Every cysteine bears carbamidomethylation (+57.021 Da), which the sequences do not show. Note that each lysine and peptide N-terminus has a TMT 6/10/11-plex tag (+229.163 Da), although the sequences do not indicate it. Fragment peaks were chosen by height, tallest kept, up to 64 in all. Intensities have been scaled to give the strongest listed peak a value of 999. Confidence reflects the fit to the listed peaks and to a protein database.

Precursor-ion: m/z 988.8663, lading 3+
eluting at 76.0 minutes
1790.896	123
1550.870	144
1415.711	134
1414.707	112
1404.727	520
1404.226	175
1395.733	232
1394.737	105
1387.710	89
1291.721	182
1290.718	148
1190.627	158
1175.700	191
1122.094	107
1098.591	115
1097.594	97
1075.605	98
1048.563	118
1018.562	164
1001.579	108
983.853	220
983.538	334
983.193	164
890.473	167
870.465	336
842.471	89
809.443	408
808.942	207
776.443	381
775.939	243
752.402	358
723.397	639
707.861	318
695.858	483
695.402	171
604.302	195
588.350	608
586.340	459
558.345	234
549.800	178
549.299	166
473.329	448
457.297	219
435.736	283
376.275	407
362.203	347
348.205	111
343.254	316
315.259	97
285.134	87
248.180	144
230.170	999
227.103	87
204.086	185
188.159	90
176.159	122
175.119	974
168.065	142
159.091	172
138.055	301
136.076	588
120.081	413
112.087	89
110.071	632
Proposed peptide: LNEHFLNTTDFLDTIKSNLDR
Match confidence: firm, 99%
PTMs: only the fixed ones
Molecular formula: C126[13C]8H212N32[15N]2O41
Calculated monoisotopic mass: 2963.5758 Da
Precursor error: +0.4 ppm
Bonds covered: 11 of 20
Observed mass: 2963.577 Da
Order taken from the database: L6-N7, T8-D10, F11-L12, T14-K16, S17-D20
Assignments:
1790.896	123 = n/a
1550.870	144 = y_11
1415.711	134 = b_10 isotope
1414.707	112 = b_10
1404.727	520 = n/a
1404.226	175 = n/a
1395.733	232 = b_20++
1394.737	105 = n/a
1387.710	89 = n/a
1291.721	182 = y_9 isotope
1290.718	148 = y_9
1190.627	158 = n/a
1175.700	191 = y_8
1122.094	107 = n/a
1098.591	115 = b_7 isotope
1097.594	97 = b_7
1075.605	98 = n/a
1048.563	118 = n/a
1018.562	164 = n/a
1001.579	108 = n/a
983.853	220 = n/a
983.538	334 = n/a
983.193	164 = parent-NH3+++
890.473	167 = n/a
870.465	336 = b_5
842.471	89 = a_5
809.443	408 = n/a
808.942	207 = n/a
776.443	381 = y_11++ isotope
775.939	243 = y_11++
752.402	358 = n/a
723.397	639 = b_4
707.861	318 = b_10++
695.858	483 = n/a
695.402	171 = a_4
604.302	195 = y_5
588.350	608 = y_8++
586.340	459 = b_3
558.345	234 = a_3
549.800	178 = b_7++ isotope
549.299	166 = b_7++
473.329	448 = n/a
457.297	219 = b_2
435.736	283 = b_5++
376.275	407 = n/a
362.203	347 = b_4++
348.205	111 = n/a
343.254	316 = b_1
315.259	97 = a_1
285.134	87 = int HF
248.180	144 = n/a
230.170	999 = whole tag
227.103	87 = n/a
204.086	185 = n/a
188.159	90 = n/a
176.159	122 = n/a
175.119	974 = y_1
168.065	142 = n/a
159.091	172 = n/a
138.055	301 = n/a
136.076	588 = n/a
120.081	413 = F immonium
112.087	89 = R-NH3 immonium
110.071	632 = H immonium

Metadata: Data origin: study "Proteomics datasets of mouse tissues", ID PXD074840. Source organism: Mus musculus. The sample: strain: C57BL/6N; sex: male and female mixed in TMT set. The enzyme used for digestion was trypsin. Fragmentation was carried out by HCD, with Orbitrap Exploris 240 as the instrument.